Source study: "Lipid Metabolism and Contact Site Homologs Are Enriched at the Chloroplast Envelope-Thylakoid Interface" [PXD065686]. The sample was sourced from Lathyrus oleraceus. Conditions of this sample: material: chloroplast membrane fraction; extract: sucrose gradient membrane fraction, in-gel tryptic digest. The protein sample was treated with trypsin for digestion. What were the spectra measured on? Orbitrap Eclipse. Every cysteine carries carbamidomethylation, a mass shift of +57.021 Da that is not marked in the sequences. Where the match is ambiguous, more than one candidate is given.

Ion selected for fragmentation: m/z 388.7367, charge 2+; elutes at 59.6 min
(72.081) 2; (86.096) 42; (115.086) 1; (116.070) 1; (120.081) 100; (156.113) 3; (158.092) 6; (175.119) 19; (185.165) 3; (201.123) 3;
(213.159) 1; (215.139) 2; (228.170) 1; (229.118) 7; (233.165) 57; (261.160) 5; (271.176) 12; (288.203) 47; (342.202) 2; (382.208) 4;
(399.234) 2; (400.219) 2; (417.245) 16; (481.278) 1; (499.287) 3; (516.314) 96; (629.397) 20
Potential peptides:
1. FGIVVNK [0.35]
2. FIGVVNK [0.25]
Matched peaks (first sequence):
immonium V	72.08
immonium L/I	86.10
immonium F	120.08
int IV-CO	185.17
int IV	213.16
y2	261.16
b4-H2O	399.23
b4	417.25
b5	516.31
y6	629.40